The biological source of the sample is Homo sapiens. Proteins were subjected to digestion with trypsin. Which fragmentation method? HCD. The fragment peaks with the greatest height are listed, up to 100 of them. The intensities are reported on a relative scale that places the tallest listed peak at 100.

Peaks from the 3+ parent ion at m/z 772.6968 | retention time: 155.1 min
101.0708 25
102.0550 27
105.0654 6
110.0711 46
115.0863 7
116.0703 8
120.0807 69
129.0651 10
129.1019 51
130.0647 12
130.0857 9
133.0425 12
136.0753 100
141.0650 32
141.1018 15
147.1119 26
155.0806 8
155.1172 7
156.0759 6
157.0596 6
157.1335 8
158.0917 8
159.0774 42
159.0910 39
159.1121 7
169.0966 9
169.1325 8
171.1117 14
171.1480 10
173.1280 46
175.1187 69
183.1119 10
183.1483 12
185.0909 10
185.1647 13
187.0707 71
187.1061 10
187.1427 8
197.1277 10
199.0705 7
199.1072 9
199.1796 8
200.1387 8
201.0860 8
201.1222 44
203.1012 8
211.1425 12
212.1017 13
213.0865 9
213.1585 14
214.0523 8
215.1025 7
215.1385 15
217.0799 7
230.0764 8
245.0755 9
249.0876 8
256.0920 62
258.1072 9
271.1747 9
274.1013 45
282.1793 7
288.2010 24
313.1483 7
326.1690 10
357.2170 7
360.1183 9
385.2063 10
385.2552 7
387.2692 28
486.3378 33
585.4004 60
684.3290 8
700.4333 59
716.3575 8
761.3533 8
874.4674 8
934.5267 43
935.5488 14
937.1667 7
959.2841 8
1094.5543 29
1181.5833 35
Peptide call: GESLADSVQTM(ox)SC(cam)YADVVVLR
Certainty: 99%
PTMs: oxidation on M11 and carbamidomethylation on C13 | Calculated mass: 2315.0773 Da | Precursor mass error: -3.8 ppm | Share of listed intensity explained: 59% | Cleavages seen: 11 of 20 | Source protein: Multifunctional protein CAD (CAD, P27708) | Measured neutral mass: 2315.069 Da | Stretches of unproven order: G1-E2, L4-M11, Y14-A15
Fragment assignments: Q immonium = 101.07 | E immonium = 102.06 | C(cam) immonium = 133.04 | Y immonium = 136.08 | y1-NH3+ = 158.09 | a2+ = 159.08 | internal SV-CO = 159.11 | internal SV-H2O = 169.10 | internal SL-CO = 173.13 | y1+ = 175.12 | internal SL-H2O = 183.11 | internal VL-CO = 185.16 | b2+ = 187.07 | internal SV = 187.11 | internal ES-H2O = 199.07 | internal SL = 201.12 | internal VL = 213.16 | internal DV = 215.10 | internal ES = 217.08 | internal TM(ox) = 249.09 | b3-H2O+ = 256.09 | y2-NH3+ = 271.17 | b3+ = 274.10 | y2+ = 288.20 | internal ADVV = 385.21 | y3+ = 387.27 | y4+ = 486.34 | y5+ = 585.40 | y6+ = 700.43 | y8+ = 934.53 | y9+ = 1094.55 | y10+ = 1181.58